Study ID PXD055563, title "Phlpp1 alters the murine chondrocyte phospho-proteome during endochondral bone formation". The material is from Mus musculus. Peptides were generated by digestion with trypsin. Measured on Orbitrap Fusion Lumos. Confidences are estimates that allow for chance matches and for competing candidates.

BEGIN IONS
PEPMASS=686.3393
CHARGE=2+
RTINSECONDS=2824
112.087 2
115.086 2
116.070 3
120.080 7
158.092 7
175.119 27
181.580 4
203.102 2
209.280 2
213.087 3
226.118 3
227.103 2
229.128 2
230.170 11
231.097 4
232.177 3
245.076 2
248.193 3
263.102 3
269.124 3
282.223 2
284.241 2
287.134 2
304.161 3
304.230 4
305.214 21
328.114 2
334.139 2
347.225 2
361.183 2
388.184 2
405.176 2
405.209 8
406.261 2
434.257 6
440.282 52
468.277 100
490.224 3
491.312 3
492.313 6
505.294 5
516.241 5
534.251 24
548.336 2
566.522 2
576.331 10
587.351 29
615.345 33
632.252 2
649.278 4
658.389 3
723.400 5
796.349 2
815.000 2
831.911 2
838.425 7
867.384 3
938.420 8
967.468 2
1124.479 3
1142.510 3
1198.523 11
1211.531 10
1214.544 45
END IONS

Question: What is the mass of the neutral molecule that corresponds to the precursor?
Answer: It is 1370.664 Da, since (m/z − 1.00728) × 2 gives that value.

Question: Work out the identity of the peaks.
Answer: 175.119: y1; 304.161: y2; 405.209: y3; 534.251: y4; 649.278: y5; 796.349: y6; 867.384: y7; 938.420: y8; 434.257: b1; 505.294: b2; 576.331: b3; 723.400: b4; 838.425: b5; 967.468: b6; 158.092: y1-NH3; 287.134: y2-NH3; 388.184: y3-NH3; 516.241: y4-H2O; 632.252: y5-NH3; 406.261: a1; 548.336: a3; 334.139: int. AFD; 405.176: int. AAFD; 112.087: R-NH3 immonium; 120.080: F immonium; 305.214: intact tag

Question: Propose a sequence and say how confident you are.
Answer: (tmtpro)-EAAFDETER
Confidence: 99%

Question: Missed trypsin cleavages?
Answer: None present.

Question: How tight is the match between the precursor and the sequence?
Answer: Compared with the calculated m/z (686.3392), the error amounts to +0.1 ppm.